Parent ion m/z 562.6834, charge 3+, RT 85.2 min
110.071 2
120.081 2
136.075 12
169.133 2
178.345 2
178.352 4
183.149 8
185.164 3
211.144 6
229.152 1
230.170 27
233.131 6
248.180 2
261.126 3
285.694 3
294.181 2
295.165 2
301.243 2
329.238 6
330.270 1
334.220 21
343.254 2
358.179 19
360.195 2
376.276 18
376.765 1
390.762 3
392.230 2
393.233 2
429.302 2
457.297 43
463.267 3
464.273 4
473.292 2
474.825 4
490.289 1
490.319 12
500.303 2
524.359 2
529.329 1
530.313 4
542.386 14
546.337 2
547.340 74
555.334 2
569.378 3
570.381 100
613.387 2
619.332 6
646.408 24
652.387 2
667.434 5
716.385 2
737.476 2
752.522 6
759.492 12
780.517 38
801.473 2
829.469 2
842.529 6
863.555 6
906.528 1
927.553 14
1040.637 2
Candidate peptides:
* (+229.16)-VQIPIM(+15.99)LVGNK(+229.16) [99%]
Mods: a TMT 6/10/11-plex tag on the N-terminus, oxidation on M6 and a TMT 6/10/11-plex tag on K11
Calculated mass: 1685.0315 Da
Intensity explained: 81%
Backbone bonds with an ion: 10 of 10
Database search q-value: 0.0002
Measured neutral mass: 1685.028 Da
Order not fixed by the main ion series: none
Matched peaks: y1 (376.276); y2 (490.319); y3 (547.340); y4 (646.408); y5 (759.492); y6 (906.528); b1 (329.238); b2 (457.297); b3 (570.381); b4 (667.434); b5 (780.517); b6 (927.553); b7 (1040.637); y2-NH3 (473.292); y3-H2O (529.329); y3-NH3 (530.313); y6-CH4SO (842.529); b6-CH4SO (863.555); a1 (301.243); a2 (429.302); a3 (542.386); a5 (752.522); int. IP-CO (183.149); int. IP (211.144); int. IM(+15.99)-CO (233.131); int. IM(+15.99) (261.126); int. PIM(+15.99) (358.179); int. M(+15.99)LV (360.195); tag ion (230.170)

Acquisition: Organisms in this study: Homo sapiens and Mus musculus. Recorded for this sample: material: patient-derived xenograft tumor; clinical group: ER-positive breast cancer; fraction: 05. Enzyme: trypsin. Setup: LTQ Orbitrap, HCD.